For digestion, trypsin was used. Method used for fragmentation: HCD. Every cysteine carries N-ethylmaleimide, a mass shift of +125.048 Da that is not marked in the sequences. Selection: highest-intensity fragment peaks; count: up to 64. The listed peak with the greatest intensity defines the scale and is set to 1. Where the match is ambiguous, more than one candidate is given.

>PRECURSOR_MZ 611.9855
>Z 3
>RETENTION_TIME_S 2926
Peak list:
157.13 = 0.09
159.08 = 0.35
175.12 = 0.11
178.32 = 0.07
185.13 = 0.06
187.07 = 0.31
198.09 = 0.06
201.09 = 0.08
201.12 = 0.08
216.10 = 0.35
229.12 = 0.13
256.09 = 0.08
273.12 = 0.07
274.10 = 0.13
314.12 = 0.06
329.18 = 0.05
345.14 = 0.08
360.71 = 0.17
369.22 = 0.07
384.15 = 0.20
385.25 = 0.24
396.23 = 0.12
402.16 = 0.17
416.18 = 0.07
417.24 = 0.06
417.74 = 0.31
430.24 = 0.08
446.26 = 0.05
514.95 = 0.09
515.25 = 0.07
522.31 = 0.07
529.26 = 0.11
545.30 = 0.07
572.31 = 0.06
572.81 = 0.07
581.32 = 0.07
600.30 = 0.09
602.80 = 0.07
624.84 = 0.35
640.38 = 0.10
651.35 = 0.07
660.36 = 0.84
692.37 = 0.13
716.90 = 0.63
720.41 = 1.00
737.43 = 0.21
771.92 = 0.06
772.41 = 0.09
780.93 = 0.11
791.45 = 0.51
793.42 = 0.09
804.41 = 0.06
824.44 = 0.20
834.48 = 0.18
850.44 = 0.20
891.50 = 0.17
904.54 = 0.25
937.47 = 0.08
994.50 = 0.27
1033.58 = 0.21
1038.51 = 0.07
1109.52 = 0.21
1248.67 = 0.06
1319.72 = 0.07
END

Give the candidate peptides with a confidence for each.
{"N[+0.9840]ASQIASQELAPTHPIR": 0.98}

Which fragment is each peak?
157.13 (internal IA-CO) | 159.08 (a2) | 175.12 (y1) | 185.13 (internal IA) | 187.07 (b2) | 198.09 (internal SQ-H2O) | 216.10 (internal SQ) | 256.09 (b3-H2O) | 274.10 (b3) | 329.18 (internal SQI) | 345.14 (internal SQE) | 360.71 (y6^2+) | 384.15 (b4-H2O) | 385.25 (y3) | 396.23 (y7^2+) | 402.16 (b4) | 416.18 (internal ASQE) | 515.25 (b5) | 522.31 (y4) | 572.31 (y10-H2O^2+) | 572.81 (y10-NH3^2+) | 581.32 (y10^2+) | 624.84 (y11^2+) | 651.35 (y12-H2O^2+) | 660.36 (y12^2+) | 716.90 (y13^2+) | 720.41 (y6) | 771.92 (y14-H2O^2+) | 772.41 (y14-NH3^2+) | 780.93 (y14^2+) | 791.45 (y7) | 824.44 (y15^2+) | 904.54 (y8) | 1033.58 (y9) | 1248.67 (y11) | 1319.72 (y12)

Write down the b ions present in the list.
b2, b3, b4 and b5.

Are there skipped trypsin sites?
None present.

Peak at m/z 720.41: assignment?
Peak m/z 720.41 -> y6: the last 6 residues (PTHPIR), charge 1+.